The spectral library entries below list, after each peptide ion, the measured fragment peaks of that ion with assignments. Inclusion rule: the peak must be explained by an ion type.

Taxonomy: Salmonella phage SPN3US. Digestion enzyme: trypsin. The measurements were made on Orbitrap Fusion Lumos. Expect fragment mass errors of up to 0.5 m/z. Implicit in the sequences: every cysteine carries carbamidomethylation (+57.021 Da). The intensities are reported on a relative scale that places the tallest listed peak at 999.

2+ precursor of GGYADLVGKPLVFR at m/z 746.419
120.14 | 129 = imm(F)
136.13 | 633 = imm(Y)
175.18 | 228 = y1
278.13 | 274 = b3
321.24 | 86 = a4
322.27 | 99 = y2
349.25 | 100 = b4
436.26 | 78 = a5
446.24 | 171 = b5-H2O
458.39 | 83 = y8++
464.24 | 193 = b5
515.08 | 118 = y9++
559.37 | 82 = b6-H2O
572.46 | 88 = y10++
577.27 | 197 = b6
608.15 | 120 = y11++
631.45 | 623 = y5
737.46 | 103 = parent-H2O++
759.47 | 126 = y6
816.53 | 999 = y7
817.54 | 139 = y7 13C
915.64 | 662 = y8
916.76 | 98 = y8 13C
1028.67 | 176 = y9
1143.72 | 225 = y10
Match confidence: 99%

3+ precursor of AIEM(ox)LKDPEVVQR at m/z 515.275
157.16 | 999 = a2 or y1-H2O
175.20 | 519 = y1
185.19 | 342 = b2
286.24 | 104 = a3 or y2-NH3
303.24 | 225 = y2
364.37 | 184 = y6++
402.33 | 461 = y3
501.37 | 428 = y4
542.36 | 102 = y9++
630.39 | 184 = y5
680.47 | 219 = y11++
727.43 | 793 = y6
728.43 | 150 = y6 13C
842.45 | 267 = y7
Match confidence: 99%